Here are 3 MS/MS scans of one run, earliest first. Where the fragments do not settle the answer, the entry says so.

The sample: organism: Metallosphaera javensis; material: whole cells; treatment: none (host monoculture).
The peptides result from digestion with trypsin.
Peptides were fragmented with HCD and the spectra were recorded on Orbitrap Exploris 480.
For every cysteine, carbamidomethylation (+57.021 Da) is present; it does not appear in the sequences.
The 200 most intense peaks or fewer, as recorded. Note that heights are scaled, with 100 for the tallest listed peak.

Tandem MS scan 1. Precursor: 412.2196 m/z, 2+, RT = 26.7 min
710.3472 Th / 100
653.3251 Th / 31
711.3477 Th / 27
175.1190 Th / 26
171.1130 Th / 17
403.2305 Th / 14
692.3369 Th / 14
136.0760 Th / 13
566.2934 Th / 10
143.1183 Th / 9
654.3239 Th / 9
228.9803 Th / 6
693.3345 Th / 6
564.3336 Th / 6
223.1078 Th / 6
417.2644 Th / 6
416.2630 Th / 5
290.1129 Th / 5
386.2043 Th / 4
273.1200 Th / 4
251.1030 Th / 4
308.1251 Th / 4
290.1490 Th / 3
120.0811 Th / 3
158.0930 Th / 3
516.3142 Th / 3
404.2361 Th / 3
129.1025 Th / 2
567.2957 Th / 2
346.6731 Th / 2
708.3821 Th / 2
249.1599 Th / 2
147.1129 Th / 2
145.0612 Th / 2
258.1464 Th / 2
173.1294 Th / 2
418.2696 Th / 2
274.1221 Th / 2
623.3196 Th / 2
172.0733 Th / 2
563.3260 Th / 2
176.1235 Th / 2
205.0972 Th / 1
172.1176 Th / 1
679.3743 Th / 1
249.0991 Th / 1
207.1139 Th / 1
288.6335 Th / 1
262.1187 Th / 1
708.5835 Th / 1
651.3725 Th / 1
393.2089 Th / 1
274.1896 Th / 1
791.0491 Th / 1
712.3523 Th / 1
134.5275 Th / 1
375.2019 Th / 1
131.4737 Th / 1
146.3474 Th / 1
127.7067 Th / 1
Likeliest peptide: IGSYLDR [0.95]
Ion assignments: y6 710.3472; y5 653.3251; y6 13C 711.3477; y1 175.1190; b2 171.1130; y3 403.2305; y6-H2O 692.3369; imm(Y) 136.0760; y4 566.2934; a2 143.1183; y5 13C 654.3239; y6-H2O 13C 693.3345; int(SY-CO) 223.1078; int(GSY-H2O) 290.1129; y3-NH3 386.2043; y2-NH3 273.1200; int(SY) 251.1030; int(GSY) 308.1251; y2 290.1490; y1-NH3 158.0930; y3 13C 404.2361; y4 13C 567.2957; y6-H2O²⁺ 346.6731; int(GS) 145.0612; b3 258.1464; y2-NH3 13C 274.1221; y1 13C 176.1235; b2 13C 172.1176; y6 13C2 712.3523

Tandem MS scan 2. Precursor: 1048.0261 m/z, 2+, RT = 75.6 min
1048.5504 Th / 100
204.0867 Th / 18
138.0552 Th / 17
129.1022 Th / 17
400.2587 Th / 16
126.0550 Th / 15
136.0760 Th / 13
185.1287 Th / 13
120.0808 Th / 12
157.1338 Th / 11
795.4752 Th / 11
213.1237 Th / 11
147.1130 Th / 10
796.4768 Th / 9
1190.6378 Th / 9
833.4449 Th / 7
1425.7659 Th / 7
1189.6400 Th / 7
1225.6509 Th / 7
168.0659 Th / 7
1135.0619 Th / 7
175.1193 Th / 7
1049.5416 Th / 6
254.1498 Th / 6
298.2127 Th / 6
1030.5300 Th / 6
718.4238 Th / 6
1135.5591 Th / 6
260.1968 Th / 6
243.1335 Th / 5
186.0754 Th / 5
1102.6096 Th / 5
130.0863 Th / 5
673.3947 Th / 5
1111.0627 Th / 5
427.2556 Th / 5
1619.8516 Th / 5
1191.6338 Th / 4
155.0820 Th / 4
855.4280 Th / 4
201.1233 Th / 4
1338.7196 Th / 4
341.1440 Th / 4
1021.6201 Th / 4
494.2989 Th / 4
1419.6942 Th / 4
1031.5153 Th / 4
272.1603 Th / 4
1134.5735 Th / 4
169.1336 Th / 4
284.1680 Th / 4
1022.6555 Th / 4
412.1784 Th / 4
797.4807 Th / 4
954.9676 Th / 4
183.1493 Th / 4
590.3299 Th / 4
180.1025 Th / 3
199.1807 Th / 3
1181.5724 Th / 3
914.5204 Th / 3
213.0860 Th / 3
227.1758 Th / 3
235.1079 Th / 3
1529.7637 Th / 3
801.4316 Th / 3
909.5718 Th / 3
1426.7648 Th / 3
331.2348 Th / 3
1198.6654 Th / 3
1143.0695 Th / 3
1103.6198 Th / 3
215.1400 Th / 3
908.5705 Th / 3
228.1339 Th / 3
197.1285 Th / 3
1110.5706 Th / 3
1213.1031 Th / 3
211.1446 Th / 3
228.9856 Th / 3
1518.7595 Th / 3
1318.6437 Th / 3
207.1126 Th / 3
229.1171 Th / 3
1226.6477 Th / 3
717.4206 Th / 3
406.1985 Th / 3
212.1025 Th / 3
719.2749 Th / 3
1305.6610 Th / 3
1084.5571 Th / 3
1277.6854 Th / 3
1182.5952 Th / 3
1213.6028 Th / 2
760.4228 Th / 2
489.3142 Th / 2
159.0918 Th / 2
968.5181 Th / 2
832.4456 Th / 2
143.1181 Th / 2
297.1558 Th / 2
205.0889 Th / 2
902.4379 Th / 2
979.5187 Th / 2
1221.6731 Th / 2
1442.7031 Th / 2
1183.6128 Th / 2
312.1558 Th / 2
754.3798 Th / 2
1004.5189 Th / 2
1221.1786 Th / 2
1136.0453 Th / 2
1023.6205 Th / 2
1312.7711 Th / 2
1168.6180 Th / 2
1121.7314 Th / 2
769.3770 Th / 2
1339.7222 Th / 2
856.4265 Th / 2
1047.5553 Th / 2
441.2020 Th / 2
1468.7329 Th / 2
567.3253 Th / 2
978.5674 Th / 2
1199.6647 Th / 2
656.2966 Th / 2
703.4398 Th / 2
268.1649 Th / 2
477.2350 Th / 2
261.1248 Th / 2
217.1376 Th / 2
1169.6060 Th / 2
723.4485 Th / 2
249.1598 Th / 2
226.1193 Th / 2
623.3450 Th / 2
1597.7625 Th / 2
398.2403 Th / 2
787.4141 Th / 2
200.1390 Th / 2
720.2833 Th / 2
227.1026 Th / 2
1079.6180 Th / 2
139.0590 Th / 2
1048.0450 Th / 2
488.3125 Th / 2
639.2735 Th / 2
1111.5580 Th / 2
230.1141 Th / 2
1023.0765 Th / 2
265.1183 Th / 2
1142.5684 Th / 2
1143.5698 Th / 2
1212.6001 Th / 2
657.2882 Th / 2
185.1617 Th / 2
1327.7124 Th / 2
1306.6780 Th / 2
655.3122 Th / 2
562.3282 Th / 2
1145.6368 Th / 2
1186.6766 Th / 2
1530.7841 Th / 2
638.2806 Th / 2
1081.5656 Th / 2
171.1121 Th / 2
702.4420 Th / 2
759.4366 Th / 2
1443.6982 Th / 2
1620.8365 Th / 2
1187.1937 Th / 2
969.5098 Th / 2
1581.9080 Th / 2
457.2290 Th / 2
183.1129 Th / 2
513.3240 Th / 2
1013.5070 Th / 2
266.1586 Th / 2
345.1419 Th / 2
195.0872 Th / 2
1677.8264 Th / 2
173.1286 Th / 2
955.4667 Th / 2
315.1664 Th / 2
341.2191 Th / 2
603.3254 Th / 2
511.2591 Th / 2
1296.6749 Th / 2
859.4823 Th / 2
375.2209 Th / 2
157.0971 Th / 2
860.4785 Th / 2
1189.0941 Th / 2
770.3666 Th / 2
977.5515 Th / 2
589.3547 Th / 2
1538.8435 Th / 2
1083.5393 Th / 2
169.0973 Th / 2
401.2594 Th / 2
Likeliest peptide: ALSFFSDEGNLLQCIPGVK [0.90]
Ion assignments: y1-H2O 129.1022; y4 400.2587; b2 185.1287; imm(F) 120.0808; a2 157.1338; y1 147.1130; b3-H2O 254.1498; y1-NH3 130.0863; b3 272.1603; y8 914.5204; y14 1529.7637; y7 801.4316; y11 1198.6654; y11 13C 1199.6647; y12 1327.7124; y4 13C 401.2594

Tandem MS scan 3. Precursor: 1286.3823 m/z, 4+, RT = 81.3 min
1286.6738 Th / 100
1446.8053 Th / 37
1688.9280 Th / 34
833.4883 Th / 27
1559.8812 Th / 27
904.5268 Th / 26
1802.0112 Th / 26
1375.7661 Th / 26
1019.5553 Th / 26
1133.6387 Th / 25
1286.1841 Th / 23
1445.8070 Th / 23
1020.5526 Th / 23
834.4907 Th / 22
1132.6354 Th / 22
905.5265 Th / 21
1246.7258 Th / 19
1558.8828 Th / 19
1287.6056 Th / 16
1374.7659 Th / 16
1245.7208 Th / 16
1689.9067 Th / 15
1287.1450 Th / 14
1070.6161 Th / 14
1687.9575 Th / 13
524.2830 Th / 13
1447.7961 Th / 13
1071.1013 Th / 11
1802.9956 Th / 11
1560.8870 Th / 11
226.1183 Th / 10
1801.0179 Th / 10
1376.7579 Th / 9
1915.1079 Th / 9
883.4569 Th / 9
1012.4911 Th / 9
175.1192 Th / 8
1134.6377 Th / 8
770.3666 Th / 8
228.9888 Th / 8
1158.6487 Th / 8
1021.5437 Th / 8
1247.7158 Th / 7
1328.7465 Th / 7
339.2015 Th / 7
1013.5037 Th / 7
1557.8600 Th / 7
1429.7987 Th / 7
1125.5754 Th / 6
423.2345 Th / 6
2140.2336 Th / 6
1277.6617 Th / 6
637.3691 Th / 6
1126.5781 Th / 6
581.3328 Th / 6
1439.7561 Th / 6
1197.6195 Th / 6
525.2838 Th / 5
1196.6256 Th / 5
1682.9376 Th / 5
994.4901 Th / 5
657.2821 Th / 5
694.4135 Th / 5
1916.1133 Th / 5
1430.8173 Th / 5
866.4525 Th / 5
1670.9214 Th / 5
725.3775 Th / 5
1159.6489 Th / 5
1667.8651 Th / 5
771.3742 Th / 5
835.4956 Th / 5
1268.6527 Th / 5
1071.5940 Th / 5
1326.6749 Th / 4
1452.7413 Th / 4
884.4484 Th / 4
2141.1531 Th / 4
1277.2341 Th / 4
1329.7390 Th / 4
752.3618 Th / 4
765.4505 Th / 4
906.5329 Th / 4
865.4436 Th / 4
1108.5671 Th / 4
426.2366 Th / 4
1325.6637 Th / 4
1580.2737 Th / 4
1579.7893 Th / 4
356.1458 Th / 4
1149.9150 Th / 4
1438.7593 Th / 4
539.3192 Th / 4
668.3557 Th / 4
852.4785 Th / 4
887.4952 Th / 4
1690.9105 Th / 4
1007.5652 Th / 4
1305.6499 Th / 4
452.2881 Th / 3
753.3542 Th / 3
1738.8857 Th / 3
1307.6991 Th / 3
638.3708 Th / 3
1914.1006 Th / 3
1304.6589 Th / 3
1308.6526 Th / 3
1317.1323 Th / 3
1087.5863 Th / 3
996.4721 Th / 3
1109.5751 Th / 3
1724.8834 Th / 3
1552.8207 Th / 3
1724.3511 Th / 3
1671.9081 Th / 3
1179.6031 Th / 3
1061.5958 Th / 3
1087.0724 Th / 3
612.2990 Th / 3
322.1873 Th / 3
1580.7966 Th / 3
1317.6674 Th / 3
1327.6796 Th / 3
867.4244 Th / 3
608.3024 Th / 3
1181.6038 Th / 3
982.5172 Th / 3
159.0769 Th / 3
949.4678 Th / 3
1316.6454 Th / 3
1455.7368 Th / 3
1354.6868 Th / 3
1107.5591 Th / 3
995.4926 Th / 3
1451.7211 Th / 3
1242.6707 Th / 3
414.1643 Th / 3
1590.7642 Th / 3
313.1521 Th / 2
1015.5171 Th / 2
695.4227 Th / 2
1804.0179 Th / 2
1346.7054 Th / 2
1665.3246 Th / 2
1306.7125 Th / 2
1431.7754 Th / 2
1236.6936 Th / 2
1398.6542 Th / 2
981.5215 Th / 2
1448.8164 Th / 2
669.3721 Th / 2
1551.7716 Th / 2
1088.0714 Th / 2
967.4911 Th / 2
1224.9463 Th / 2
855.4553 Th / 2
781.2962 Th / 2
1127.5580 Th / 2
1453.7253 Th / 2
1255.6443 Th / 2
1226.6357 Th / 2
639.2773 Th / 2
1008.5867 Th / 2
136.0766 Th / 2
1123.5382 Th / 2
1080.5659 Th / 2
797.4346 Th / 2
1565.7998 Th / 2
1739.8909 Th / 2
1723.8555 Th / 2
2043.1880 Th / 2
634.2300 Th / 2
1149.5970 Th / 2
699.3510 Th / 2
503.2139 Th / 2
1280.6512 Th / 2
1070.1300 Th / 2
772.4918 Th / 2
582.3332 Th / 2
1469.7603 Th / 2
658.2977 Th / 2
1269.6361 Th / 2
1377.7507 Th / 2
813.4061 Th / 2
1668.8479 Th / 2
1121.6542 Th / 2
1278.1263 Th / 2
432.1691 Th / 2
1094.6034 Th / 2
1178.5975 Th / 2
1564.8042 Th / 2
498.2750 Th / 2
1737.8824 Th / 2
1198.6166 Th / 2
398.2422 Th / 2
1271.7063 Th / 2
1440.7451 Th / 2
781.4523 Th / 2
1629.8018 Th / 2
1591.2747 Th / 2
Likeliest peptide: no peptide assigned